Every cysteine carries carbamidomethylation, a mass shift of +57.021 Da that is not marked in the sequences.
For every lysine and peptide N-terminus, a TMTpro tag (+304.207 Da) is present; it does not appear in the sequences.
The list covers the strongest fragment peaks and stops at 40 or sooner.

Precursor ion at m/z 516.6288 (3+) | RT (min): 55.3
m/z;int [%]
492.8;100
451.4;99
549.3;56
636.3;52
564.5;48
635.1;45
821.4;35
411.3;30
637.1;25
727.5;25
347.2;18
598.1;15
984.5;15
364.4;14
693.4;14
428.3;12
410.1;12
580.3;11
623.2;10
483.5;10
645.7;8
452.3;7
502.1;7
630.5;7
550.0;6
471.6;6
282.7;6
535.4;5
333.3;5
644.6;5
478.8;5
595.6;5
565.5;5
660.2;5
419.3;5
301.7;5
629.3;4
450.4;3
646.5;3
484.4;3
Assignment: DCIQYIK, almost certain, 99%
Formula: C57[13C]14H116N12[15N]4O19S
Calculated monoisotopic mass: 1546.8674 Da
Matched intensity: 66%
Cleavages seen: 5 of 6
Species: Homo sapiens
Precursor neutral mass: 1546.865 Da
Peaks accounted for:
| m/z | ion |
|---|---|
| 451.4 | y1 |
| 564.5 | y2 |
| 282.7 | y2²⁺ |
| 727.5 | y3 |
| 364.4 | y3²⁺ |
| 428.3 | y4²⁺ |
| 580.3 | b2 |
| 693.4 | b3 |
| 347.2 | b3²⁺ |
| 821.4 | b4 |
| 411.3 | b4²⁺ |
| 984.5 | b5 |
| 492.8 | b5²⁺ |
| 549.3 | b6²⁺ |
| 452.3 | y1 iso1 |
| 565.5 | y2 iso1 |

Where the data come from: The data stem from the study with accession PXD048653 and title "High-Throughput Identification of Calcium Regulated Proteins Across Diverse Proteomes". The sample was sourced from Homo sapiens. Recorded for this sample: strain: HEK293T; material: cell lysate, soluble fraction after heating; treatment: thermal gradient 42-62 °C (PISA); fraction: 3. The proteins were cleaved with trypsin. Mass spectrometer Orbitrap Eclipse, fragmentation CID. Low-resolution MS/MS; allow 0.5 m/z on fragment masses.